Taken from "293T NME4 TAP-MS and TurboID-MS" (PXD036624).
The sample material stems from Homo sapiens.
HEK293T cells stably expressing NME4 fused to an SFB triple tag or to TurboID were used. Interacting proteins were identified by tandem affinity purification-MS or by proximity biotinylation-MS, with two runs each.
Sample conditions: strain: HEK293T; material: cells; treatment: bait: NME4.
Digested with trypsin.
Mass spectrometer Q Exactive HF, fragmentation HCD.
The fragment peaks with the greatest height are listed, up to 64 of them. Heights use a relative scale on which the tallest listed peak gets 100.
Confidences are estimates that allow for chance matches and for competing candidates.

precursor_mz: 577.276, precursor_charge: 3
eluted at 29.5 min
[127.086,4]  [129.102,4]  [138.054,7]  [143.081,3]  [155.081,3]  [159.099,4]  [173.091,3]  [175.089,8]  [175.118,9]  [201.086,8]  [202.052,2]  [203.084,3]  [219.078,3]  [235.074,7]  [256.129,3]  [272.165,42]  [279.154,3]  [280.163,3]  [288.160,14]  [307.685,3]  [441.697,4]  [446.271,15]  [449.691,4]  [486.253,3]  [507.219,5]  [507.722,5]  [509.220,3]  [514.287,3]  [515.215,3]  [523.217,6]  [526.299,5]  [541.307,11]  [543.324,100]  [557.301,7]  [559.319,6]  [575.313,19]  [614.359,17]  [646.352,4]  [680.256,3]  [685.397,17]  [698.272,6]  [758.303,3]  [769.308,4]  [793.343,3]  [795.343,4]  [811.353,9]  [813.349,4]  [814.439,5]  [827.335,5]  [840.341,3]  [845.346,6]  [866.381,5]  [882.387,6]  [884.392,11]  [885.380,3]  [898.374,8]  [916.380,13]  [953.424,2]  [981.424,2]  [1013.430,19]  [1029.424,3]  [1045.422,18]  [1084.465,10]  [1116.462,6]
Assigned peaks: 175.12 (y1+), 446.27 (y4+), 543.32 (y5+), 272.17 (y5++), 614.36 (y6+), 307.69 (y6++), 685.40 (y7+), 814.44 (y8+), 219.08 (b2+), 845.35 (b8+), 916.38 (b9+), 1045.42 (b10+), 523.22 (b10++), 1116.46 (b11+), 526.30 (y5-NH3+), 155.08 (b2-CH4SO+), 827.34 (b8-H2O+), 898.37 (b9-H2O+), 449.69 (b9-H2O++), 981.42 (b10-CH4SO+), 143.08 (internal AA), 173.09 (internal AE-CO), 201.09 (internal AE), 256.13 (internal PGT)
Top hit: AM[Oxidation]IGH[Oxidation]TDSAEAAPGTIR
Match confidence: likely, 65%
Close rivals: none
Neutral mass: 1728.806 Da